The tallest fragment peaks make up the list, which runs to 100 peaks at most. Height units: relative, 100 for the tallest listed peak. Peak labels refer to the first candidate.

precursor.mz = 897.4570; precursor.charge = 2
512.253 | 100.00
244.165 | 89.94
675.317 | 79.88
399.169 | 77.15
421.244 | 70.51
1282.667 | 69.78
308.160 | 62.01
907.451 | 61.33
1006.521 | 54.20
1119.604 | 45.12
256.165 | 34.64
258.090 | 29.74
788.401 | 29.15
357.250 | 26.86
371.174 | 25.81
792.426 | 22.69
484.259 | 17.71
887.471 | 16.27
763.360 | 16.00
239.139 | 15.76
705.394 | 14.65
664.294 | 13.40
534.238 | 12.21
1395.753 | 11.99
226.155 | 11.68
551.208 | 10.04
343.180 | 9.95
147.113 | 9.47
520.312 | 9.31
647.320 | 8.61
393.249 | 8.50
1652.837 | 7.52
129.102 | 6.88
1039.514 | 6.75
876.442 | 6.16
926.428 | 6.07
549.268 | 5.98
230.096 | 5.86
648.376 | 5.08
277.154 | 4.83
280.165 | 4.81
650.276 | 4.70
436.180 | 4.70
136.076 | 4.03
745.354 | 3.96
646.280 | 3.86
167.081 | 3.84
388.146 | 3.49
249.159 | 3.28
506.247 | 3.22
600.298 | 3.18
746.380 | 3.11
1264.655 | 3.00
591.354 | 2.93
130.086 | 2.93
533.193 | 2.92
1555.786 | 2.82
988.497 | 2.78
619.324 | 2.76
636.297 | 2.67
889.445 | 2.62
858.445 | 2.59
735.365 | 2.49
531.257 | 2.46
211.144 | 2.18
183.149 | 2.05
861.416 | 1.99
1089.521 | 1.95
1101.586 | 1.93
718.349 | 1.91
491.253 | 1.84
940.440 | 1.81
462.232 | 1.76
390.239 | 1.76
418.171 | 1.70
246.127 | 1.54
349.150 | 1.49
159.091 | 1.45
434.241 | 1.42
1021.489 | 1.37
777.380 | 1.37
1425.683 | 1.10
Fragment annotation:
y1 +K	147.113
y2 +P	244.165
y3 +L	357.250
y4 +Y	520.312
y5 +A	591.354
y6 +G	648.376
y7 +G	705.394
y8 +S	792.426
y9 +D	907.451
y10 +V	1006.521
y11 +L	1119.604
y12 +Y	1282.667
y13 +I	1395.753
y14 +C(cam)	1555.786
y15 +P	1652.837
b2 +(fo)-LP	239.139
b3 +C(cam)	399.169
b4 +I	512.253
b5 +Y	675.317
b6 +L	788.401
b7 +V	887.471
b9 +DS	1089.521
y1-H2O	129.102
y1-NH3	130.086
y2-H2O	226.155
y9-H2O	889.445
y11-H2O	1101.586
y12-H2O	1264.655
a2	211.144
a3	371.174
a4	484.259
a5	647.320
int PC(cam)-CO	230.096
int IY-CO	249.159
int PC(cam)	258.090
int IY	277.154
int GGAY	349.150
int IYL	390.239
int YLVD	491.253
int PC(cam)IY	534.238
imm. Y	136.076
Proposed sequence: (fo)-LPC(cam)IYLVDSGGAYLPK - 90%
Modifications: formylation on the N-terminus and carbamidomethylation on C3 | Chemical formula: C83H128N18O24S | Precursor error: -4.2 ppm | Bonds covered: 15 of 15 | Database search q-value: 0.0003

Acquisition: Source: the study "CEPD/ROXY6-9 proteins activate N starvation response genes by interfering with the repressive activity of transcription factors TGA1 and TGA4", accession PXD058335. The origin of the sample is Arabidopsis thaliana. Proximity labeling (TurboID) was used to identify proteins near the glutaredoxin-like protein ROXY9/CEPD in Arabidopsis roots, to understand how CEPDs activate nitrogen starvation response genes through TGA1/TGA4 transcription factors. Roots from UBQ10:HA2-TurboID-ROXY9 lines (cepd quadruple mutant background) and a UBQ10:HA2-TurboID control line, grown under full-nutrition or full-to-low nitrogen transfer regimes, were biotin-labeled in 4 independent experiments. Recorded for this sample: strain: Col-0; material: root; treatment: biotin 150 µM, 1 h; extract: streptavidin pull-down of biotinylated proteins. Enzymatic digestion was performed using trypsin. The measurements were made on Q Exactive HF. Fragment peaks have been charge-reduced to 1+ wherever their charge could be determined.